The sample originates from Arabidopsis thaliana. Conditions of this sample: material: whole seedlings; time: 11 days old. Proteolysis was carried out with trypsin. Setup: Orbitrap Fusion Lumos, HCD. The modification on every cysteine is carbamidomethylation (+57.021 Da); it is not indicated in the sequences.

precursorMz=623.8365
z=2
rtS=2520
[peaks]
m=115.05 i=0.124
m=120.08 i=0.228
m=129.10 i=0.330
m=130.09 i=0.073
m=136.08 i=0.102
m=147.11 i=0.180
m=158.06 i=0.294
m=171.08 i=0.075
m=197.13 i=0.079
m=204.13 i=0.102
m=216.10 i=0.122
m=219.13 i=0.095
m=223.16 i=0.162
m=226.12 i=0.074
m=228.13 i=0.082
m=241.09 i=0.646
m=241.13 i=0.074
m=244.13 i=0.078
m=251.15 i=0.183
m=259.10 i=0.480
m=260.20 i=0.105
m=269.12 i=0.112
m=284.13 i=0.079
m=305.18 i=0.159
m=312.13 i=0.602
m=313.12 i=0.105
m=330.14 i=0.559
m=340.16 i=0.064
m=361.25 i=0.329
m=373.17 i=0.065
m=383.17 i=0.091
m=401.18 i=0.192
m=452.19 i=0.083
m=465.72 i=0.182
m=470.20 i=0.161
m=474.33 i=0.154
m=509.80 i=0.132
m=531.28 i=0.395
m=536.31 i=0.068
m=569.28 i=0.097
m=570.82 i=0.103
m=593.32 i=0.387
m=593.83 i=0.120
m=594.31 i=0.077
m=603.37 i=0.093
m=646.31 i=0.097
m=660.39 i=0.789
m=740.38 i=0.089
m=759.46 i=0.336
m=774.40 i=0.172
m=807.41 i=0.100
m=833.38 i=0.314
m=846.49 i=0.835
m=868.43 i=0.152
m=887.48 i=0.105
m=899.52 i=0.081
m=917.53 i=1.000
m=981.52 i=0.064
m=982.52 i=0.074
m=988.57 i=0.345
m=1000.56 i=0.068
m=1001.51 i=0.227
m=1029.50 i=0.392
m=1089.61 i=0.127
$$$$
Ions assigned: y_1 +K = 147.11, y_2 +L = 260.20, y_3 +T = 361.25, y_4 +I = 474.33, y_5 +E = 603.37, y_6 +G = 660.39, y_7 +V = 759.46, y_8 +S = 846.49, y_9 +A = 917.53, y_10 +A = 988.57, y_11 +T = 1089.61, b_1 +(+43.01)-N = 158.06, b_2 +T = 259.10, b_3 +A = 330.14, b_4 +A = 401.18, y_1-18 = 129.10, y_1-17 = 130.09, y_9-18 = 899.52, y_11-18^2 = 536.31, b_2-18 = 241.09, b_3-18 = 312.13, b_3-17 = 313.12, b_4-18 = 383.17, b_5-18 = 470.20, int. TAA-18 = 226.12, int. TAA = 244.13, int. SVGE = 373.17
Best candidate: (+43.01)-NTAASVGEITLK
Assignment confidence: very likely, 90%
Alternative assignments: nothing close
Modifications: carbamylation on the N-terminus | Elemental formula: C52H91N15O20 | Calculated mass: 1245.6565 Da | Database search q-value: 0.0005 | Measured neutral mass: 1245.658 Da | Order not shown by the fragments: none